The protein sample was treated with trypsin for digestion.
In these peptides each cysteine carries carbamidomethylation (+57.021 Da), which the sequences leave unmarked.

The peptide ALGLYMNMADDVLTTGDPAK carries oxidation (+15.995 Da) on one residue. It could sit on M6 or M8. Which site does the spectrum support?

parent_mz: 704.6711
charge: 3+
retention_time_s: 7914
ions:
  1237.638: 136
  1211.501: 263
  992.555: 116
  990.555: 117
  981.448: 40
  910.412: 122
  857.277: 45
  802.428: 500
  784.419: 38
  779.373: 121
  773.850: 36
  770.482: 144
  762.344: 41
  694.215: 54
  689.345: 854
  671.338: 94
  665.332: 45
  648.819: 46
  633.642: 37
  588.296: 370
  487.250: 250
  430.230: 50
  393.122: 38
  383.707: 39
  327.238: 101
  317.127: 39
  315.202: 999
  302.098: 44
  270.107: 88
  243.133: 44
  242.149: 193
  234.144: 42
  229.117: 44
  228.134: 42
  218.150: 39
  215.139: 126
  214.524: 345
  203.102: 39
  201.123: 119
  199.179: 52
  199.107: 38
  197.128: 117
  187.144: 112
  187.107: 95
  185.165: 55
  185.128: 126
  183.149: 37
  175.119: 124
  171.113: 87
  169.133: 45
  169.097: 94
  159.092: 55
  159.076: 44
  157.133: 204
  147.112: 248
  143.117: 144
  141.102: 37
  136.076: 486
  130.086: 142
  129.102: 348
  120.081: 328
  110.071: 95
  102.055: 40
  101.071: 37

Answer: M6 (ALGLYM(ox)NMADDVLTTGDPAK). The signal assigned to b(6) at 665.332 and b(7) at 779.373 is compatible with M6 and not with M8.

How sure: 99%
Fragment matches: 147.11 [y(1)], 218.15 [y(2)], 315.20 [y(3)], 430.23 [y(4)], 487.25 [y(5)], 588.30 [y(6)], 689.35 [y(7)], 802.43 [y(8)], 185.13 [b(2)], 242.15 [b(3)], 665.33 [b(6)], 779.37 [b(7)], 910.41 [b(8)], 981.45 [b(9)], 1211.50 [b(11)], 129.10 [y(1)-18], 130.09 [y(1)-17], 201.12 [y(2)-17], 671.34 [y(7)-18], 784.42 [y(8)-18], 762.34 [b(7)-17], 157.13 [a(2)], 141.10 [int(PA-28)], 143.12 [int(LG-28)], 159.08 [int(TG)], 169.10 [int(PA)], 171.11 [int(LG)], 187.14 [int(LT-28)], 197.13 [int(LT-18)], 203.10 [int(TT)], 215.14 [int(LT)], 270.11 [int(GDP)], 302.10 [int(ADD)], 317.13 [int(NMA)], 393.12 [int(M(ox)NM)], 136.08 [immonium Y]